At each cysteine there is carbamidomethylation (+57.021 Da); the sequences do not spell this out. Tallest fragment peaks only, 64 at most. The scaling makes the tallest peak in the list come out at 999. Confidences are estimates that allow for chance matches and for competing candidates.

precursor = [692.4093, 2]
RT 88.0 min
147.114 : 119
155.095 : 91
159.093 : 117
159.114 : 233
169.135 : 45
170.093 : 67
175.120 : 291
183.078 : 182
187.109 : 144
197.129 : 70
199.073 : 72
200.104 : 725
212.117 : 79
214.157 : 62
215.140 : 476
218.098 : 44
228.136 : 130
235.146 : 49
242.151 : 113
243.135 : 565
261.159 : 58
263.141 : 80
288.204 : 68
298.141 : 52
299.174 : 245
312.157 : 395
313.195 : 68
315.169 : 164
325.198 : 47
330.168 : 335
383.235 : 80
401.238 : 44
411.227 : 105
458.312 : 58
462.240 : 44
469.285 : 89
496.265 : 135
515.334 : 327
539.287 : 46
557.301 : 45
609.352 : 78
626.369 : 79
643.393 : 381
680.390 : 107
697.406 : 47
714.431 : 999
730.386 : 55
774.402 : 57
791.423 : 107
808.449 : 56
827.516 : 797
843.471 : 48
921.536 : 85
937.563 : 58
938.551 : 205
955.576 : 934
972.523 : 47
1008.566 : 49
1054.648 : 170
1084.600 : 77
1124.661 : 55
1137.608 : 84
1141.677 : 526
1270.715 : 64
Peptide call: LESVQLAQGGLLR - fairly confident, 90%
PTMs: none | Formula: C60H106N18O19 | Monoisotopic mass: 1382.7882 Da | Error: +11.5 ppm | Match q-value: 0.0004 | Protein match: Vitellogenin domain-containing protein (A0A8R2R577) | Residues the ladder does not order: G10-L11
Explained peaks: y1 = 175.120, y2 = 288.204, y4 = 458.312, y5 = 515.334, y6 = 643.393, y7 = 714.431, y8 = 827.516, y9 = 955.576, y10 = 1054.648, y11 = 1141.677, y12 = 1270.715, b2 = 243.135, b3 = 330.168, b5 = 557.301, y6-NH3 = 626.369, y7-NH3 = 697.406, y9-NH3 = 938.551, y11-NH3 = 1124.661, b3-H2O = 312.157, b4-H2O = 411.227, b5-H2O = 539.287, a2 = 215.140, SV-CO internal = 159.114, SV internal = 187.109, AQ internal = 200.104, QL-CO internal = 214.157, VQ internal = 228.136, QL internal = 242.151, SVQ internal = 315.169

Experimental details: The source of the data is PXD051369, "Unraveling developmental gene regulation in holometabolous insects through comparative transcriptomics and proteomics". The sample was obtained from Bombyx mori. The sample: material: whole animal; time: egg, freshly laid (white); stage: egg. Digestion protease: trypsin. Which instrument and fragmentation? Orbitrap Exploris 480 and HCD.